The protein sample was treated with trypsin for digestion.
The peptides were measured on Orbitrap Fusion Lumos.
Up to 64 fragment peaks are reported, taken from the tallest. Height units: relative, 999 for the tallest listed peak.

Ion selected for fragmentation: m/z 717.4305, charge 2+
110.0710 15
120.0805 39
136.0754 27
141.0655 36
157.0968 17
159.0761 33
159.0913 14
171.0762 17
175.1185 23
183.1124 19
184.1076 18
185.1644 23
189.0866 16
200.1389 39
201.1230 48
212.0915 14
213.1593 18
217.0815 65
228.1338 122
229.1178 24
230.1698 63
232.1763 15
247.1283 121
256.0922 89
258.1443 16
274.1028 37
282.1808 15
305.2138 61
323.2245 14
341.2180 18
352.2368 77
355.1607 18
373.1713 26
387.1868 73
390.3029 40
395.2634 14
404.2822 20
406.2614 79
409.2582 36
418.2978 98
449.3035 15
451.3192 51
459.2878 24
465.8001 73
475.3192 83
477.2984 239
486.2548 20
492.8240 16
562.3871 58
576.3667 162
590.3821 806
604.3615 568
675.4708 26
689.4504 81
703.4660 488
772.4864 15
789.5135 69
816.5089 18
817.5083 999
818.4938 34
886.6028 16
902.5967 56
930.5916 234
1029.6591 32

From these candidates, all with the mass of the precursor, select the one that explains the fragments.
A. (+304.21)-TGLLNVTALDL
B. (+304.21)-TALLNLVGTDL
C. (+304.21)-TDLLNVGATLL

B; (+304.21)-TALLNLVGTDL. Count the b and y ions that match: 4 for A, 8 for B and 1 for C.

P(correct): 99%
Explained peaks:
mz,ion
817.5083,b(5)
590.3821,b(3)
703.4660,b(4)
477.2984,b(2)
930.5916,b(6)
228.1338,int(LN)
247.1283,y(2)
256.0922,int(GTD-H2O)
406.2614,b(1)
387.1868,y(4)-H2O
789.5135,a(5)
217.0815,int(TD)
305.2138,intact tag
562.3871,a(3)
902.5967,a(6)
200.1389,int(LN-CO)
274.1028,int(GTD)
141.0655,int(GT-H2O)
159.0761,int(GT)
1029.6591,b(7)
675.4708,a(4)
373.1713,int(VGTD)
229.1178,y(2)-H2O
459.2878,b(2)-H2O
185.1644,int(LV-CO)
486.2548,y(5)-H2O
213.1593,int(LV)
341.2180,int(LLN)
157.0968,int(VG)
189.0866,int(TD-CO)
258.1443,int(VGT)
449.3035,a(2)